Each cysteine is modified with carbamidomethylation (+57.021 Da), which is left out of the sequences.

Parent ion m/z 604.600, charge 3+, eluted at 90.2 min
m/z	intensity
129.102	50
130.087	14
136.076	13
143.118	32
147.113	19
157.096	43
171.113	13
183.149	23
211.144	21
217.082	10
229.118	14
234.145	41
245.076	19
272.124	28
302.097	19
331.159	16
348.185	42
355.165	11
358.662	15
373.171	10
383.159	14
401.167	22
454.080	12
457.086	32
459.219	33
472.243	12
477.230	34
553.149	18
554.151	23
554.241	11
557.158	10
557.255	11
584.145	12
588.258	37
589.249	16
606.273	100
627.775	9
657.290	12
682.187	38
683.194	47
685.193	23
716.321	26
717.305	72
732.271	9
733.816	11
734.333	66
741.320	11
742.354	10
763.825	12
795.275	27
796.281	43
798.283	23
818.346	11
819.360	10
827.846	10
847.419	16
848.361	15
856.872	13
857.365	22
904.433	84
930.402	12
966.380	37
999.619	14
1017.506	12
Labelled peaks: y1 at 147.113 | y2 at 234.145 | y3 at 348.185 | y4 at 477.230 | y5 at 606.273 | y6 at 734.333 | y7 at 847.419 | y8 at 904.433 | y15++ at 856.872 | b2 at 157.096 | b3 at 272.124 | b4 at 401.167 | b6 at 682.187 | b7 at 795.275 | y1-NH3 at 130.087 | y3-NH3 at 331.159 | y4-H2O at 459.219 | y5-H2O at 588.258 | y5-NH3 at 589.249 | y6-H2O at 716.321 | y6-NH3 at 717.305 | y6-H2O++ at 358.662 | y15-NH3++ at 848.361 | b4-H2O at 383.159 | a2 at 129.102 | a4 at 373.171 | int. IG-CO at 143.118 | int. IG at 171.113 | int. DE-CO at 217.082 | int. EV at 229.118 | int. DE at 245.076 | int. GDE at 302.097
Top hit: VGDEVEIIGLQEENSK plus an iron(III) ion in place of three protons (+52.911 Da), site not determined
Probability correct: 90%

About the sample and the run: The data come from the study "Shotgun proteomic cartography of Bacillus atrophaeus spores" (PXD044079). The biological source of the sample is Bacillus atrophaeus ATCC 9372. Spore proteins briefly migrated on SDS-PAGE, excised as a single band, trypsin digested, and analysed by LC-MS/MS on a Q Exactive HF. Conditions of this sample: strain: ATCC 9372; material: spores; extract: SDS-PAGE single band, trypsin digest. The proteins had been digested by trypsin. The data come from Q Exactive HF.